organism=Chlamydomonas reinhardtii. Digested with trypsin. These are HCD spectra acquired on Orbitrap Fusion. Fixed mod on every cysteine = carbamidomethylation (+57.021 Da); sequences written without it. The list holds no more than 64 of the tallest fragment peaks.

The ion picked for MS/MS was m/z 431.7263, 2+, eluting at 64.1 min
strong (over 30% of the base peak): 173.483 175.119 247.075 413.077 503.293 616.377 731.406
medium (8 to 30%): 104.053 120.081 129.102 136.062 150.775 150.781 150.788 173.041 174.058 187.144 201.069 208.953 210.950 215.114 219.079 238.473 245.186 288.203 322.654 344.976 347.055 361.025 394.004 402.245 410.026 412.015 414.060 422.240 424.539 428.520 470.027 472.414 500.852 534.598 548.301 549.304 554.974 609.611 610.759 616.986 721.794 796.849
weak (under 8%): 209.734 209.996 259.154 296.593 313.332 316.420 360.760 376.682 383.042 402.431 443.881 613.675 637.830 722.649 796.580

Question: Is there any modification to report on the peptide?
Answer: None.

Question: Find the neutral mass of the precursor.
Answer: Result 861.438 Da; calc: (m/z − 1.00728) × 2.

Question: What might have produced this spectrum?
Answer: MDLTGLGR
Reliability: 99%

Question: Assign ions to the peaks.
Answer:
* 175.12 = y_1
* 402.25 = y_4
* 503.29 = y_5
* 616.38 = y_6
* 731.41 = y_7
* 247.08 = b_2
* 215.11 = y_2-NH3
* 219.08 = a_2
* 104.05 = immonium M

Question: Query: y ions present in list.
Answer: y1, y4, y5, y6 and y7.

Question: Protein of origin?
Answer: Uncharacterized protein (CHLRE_09g405050v5, A0A2K3DCJ3), residues 121 to 128.

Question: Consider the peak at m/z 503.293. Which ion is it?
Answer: m/z 503.293, ion y_5, the last 5 residues (TGLGR), charge 1+.

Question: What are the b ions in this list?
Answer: b2.